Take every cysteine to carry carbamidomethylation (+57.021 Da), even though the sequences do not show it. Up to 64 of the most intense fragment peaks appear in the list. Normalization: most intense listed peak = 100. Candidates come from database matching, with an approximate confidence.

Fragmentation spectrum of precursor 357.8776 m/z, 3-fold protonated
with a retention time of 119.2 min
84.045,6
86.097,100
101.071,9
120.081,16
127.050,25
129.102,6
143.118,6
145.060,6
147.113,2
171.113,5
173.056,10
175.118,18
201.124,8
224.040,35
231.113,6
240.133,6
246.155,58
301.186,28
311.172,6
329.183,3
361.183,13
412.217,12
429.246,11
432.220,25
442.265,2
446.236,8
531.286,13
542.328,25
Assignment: VALSAVVADAR
Est. probability: 99%
Bonds covered: 7 of 10
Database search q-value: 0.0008
Identified fragments:
| m/z | ion |
|---|---|
| 175.118 | y1 |
| 246.155 | y2 |
| 361.183 | y3 |
| 432.220 | y4 |
| 531.286 | y5 |
| 171.113 | b2 |
| 442.265 | b5 |
| 143.118 | a2 |
| 201.124 | internal LS |
| 86.097 | imm L/I |

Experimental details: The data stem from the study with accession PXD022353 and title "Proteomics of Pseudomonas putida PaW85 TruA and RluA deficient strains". The specimen is from Pseudomonas putida KT2440. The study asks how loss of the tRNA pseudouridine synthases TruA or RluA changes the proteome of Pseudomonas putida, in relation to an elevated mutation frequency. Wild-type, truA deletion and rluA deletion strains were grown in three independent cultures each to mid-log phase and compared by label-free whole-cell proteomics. Conditions of this sample: strain: PaW85 (KT2440 isogenic); material: whole cells; genotype: truA deletion; medium: M9 glucose + casamino acids; time: mid-log phase. Proteins were proteolysed with trypsin. Mass spectrometer used: LTQ Orbitrap XL.